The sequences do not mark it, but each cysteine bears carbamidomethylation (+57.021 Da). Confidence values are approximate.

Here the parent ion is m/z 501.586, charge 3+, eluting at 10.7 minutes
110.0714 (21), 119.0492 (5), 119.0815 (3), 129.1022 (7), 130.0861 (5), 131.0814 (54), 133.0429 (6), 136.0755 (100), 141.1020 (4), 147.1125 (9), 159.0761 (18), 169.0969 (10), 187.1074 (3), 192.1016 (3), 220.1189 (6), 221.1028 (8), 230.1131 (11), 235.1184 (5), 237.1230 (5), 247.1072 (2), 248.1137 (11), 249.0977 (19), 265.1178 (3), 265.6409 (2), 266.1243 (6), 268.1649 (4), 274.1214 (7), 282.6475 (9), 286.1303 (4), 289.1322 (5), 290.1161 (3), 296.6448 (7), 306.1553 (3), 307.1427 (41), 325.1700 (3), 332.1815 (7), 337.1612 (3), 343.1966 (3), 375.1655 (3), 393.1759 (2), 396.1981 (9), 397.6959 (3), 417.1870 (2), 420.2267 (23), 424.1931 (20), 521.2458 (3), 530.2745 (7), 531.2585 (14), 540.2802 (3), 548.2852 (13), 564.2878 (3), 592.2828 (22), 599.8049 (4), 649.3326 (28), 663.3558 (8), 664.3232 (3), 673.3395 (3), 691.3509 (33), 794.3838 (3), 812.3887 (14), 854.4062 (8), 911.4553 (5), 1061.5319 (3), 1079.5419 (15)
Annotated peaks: immonium H at 110.07, y1-H2O at 129.10, y1-NH3 at 130.09, a2 at 131.08, immonium C(cam) at 133.04, immonium Y at 136.08, int. PA-CO at 141.10, y1 at 147.11, b2 at 159.08, int. PA at 169.10, int. TQ at 230.11, int. HP at 235.12, int. YT-CO at 237.12, int. YT-H2O at 247.11, int. YT at 265.12, int. QH at 266.12, int. PAV at 268.16, int. IC at 274.12, y2-H2O at 289.13, y2-NH3 at 290.12, b6++ at 296.64, int. HPA at 306.16, y2 at 307.14, y5++ at 325.17, int. AQH at 337.16, int. TQI at 343.20, int. YTQ-H2O at 375.17, int. YTQ at 393.18, a4 at 396.20, y6-H2O++ at 397.70, y3 at 420.23, b4 at 424.19, b5 at 521.25, y4-H2O at 530.27, y4-NH3 at 531.26, y9++ at 540.28, y4 at 548.29, a6 at 564.29, b6 at 592.28, y10-H2O++ at 599.80, y5 at 649.33, a7 at 663.36, y11-NH3++ at 664.32, b7-H2O at 673.34, b7 at 691.35, y6-H2O at 794.38, y6 at 812.39, b8 at 854.41, y7 at 911.46
Possible sequences:
- SAQHPAVYTQICK (very high, 99%)
Molecular formula: C65H103N19O20S | Monoisotopic mass: 1501.7347 Da | Explained intensity: 85% | Protein match: Kallikrein-10 (KLK10, O43240)

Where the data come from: Biological source: Homo sapiens. Development of a multiplex selected reaction monitoring assay for 15 human tissue kallikreins using synthetic heavy-labeled peptides. Performance was tested on several mass spectrometers and on seminal plasma, sweat and cervico-vaginal fluid. Precursor fragmentation: HCD.